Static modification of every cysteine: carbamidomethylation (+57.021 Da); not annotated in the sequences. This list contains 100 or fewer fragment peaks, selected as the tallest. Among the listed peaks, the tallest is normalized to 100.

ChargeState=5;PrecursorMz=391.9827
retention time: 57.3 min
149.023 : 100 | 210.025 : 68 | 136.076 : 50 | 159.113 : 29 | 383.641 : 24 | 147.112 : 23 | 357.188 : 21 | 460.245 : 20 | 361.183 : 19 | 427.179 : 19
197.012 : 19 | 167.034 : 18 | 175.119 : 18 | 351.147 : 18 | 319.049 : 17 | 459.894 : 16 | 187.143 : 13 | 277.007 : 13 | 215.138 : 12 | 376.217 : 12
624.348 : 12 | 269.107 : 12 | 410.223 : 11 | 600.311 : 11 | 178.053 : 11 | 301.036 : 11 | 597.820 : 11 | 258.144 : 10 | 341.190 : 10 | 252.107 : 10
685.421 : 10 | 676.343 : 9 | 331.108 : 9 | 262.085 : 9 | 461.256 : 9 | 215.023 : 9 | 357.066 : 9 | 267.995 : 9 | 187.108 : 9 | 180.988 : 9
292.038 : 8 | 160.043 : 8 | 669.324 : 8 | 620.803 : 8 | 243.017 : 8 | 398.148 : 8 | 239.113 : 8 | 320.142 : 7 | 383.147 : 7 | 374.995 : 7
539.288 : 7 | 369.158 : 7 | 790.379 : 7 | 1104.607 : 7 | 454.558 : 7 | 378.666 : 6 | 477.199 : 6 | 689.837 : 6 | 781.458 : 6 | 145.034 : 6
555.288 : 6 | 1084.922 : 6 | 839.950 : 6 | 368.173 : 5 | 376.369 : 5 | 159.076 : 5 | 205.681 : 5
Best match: TCSVMHEALHNHYTQK (confidence 0.99)
PTMs: only the fixed ones | Chemical formula: C82H126N26O26S2 | Calculated mass: 1954.8778 Da | Precursor error: -0.3 ppm | Backbone bonds with an ion: 8 of 15 | Termini: one end was not made by the enzyme
Peak annotations:
imm Y	136.076
y(1)	147.112
y(2)-NH3	258.144
b(2)	262.085
b(3)-H2O	331.108
y(3)	376.217
y(11)+++	459.894
y(4)	539.288
y(10)++	620.803
y(5)	676.343
y(6)	790.379

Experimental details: The sample was sourced from Mus musculus. Conditions of this sample: material: embryonic stem cells; genotype: Usp7 knockout; treatment: anti-USP7 immunoprecipitation; extract: USP7 immunoprecipitate. Cleaved with trypsin. Instrument: Q Exactive Plus.